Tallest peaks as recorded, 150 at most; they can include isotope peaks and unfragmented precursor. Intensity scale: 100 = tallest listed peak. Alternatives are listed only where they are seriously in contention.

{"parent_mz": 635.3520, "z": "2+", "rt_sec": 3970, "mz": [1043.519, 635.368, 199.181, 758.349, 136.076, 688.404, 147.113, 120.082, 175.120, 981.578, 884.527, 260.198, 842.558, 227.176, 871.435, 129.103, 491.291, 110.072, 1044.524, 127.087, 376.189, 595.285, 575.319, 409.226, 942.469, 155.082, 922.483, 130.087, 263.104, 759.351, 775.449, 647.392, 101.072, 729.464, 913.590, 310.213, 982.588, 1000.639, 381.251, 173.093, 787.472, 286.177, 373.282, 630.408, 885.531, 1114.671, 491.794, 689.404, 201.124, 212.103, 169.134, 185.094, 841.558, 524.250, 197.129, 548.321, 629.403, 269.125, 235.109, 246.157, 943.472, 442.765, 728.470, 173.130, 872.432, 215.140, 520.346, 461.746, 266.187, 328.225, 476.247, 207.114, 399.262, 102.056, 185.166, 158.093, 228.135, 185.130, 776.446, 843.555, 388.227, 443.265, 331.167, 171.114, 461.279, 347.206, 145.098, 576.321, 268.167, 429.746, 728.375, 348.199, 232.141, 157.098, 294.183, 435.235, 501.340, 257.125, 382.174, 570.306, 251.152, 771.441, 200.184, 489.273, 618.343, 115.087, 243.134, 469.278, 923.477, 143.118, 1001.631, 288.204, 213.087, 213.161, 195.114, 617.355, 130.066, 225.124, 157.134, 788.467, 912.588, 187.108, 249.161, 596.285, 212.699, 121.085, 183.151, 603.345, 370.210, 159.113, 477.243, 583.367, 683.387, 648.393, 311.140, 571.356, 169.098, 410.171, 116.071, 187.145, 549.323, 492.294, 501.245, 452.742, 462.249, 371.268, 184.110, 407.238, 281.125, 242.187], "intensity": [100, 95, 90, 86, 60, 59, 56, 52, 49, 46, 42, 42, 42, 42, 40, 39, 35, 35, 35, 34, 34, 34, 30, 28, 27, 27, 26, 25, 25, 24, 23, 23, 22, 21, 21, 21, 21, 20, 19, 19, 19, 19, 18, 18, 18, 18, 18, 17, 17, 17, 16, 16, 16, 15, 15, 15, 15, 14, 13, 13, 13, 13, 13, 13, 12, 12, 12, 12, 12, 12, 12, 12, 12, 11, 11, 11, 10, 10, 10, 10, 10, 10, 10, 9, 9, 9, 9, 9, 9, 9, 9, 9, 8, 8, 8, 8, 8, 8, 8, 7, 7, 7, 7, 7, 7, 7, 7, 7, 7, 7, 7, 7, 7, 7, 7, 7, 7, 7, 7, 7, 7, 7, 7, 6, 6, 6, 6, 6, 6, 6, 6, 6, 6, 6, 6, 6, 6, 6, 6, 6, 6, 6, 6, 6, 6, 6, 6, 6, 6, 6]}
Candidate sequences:
- LITAIYADYAR: firm
Mods: none
Bond coverage: 9 of 10
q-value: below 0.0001
Protein: WD repeat-containing protein 11 (WDR11, Q9BZH6)
Residues: 1175-1185
Precursor neutral mass: 1268.689 Da
Peak labels: 175.120 y1, 246.157 y2, 409.226 y3, 524.250 y4, 595.285 y5, 758.349 y6, 871.435 y7, 942.469 y8, 1043.519 y9, 227.176 b2, 328.225 b3, 399.262 b4, 158.093 y1-NH3, 310.213 b3-H2O, 381.251 b4-H2O, 199.181 a2, 371.268 a4, 268.167 internal-ITA-H2O, 286.177 internal-ITA, 136.076 Y immonium, 200.184 a2 M+1, 596.285 y5 M+1, 759.351 y6 M+1, 872.432 y7 M+1, 943.472 y8 M+1, 1044.524 y9 M+1
Apparently also in the isolation window: SPLHLVQM[Oxidation]PPVIVETAR, charge 3, m/z 635.03; its peaks: 185.094 b2, 347.206 y3, 435.235 b4, 476.247 y4, 548.321 b5, 575.319 y5, 647.392 b6, 688.404 y6, 775.449 b7, 787.472 y7, 884.527 y8, 922.483 b8, 981.578 y9

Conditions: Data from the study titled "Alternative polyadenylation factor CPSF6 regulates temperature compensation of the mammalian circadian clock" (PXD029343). Sample species: Homo sapiens. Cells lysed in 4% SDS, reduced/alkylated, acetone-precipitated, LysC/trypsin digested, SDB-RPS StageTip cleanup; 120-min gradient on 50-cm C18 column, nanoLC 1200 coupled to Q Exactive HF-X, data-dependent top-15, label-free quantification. Conditions of this sample: strain: U-2 OS; material: cells. Proteins were cut into peptides with trypsin. Which fragmentation method? HCD.